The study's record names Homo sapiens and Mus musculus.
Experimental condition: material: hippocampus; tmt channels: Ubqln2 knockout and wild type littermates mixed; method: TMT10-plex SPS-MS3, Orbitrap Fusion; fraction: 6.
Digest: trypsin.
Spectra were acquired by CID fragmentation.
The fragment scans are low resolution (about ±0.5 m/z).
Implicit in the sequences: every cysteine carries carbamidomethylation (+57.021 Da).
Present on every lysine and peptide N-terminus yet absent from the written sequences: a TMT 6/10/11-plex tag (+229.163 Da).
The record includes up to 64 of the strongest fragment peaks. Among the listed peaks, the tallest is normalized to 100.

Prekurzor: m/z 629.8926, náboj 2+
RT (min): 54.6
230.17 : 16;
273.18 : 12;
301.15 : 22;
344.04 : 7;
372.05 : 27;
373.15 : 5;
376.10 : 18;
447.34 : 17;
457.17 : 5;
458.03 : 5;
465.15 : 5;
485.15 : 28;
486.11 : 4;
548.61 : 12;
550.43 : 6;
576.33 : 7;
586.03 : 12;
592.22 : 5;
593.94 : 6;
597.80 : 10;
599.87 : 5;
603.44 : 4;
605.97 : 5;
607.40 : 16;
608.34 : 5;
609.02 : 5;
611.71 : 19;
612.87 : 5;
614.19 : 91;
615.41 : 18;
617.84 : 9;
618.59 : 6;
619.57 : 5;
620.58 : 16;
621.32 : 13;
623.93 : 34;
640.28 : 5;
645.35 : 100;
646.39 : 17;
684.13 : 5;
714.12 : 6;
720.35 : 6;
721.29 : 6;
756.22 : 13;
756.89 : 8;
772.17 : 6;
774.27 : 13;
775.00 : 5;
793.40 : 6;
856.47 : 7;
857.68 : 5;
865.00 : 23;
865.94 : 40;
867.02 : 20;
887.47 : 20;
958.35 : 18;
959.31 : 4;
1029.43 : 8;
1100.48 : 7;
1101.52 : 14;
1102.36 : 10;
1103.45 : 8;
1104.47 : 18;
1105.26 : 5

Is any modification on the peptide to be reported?
Modifications to report: none.

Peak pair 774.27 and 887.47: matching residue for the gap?
It works out to 113.20, which fits leucine or isoleucine (L/I) (residue mass 113.08).

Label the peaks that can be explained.
a1+: 273.18
b1+: 301.15
a2+: 344.04
b2+: 372.05
b2+ iso1: 373.15
y1+: 376.10
a3+: 457.17
b3+: 485.15
b3+ iso1: 486.11
b4+: 614.19
precursor-H2O++: 620.58
y4+: 645.35
y4+ iso1: 646.39
y5+: 774.27
y6+: 887.47
y7+: 958.35
y7+ iso1: 959.31

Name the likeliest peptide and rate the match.
AALEPTAK, probability 99%

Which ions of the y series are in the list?
y1, y4, y5, y6 and y7.

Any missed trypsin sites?
None were missed.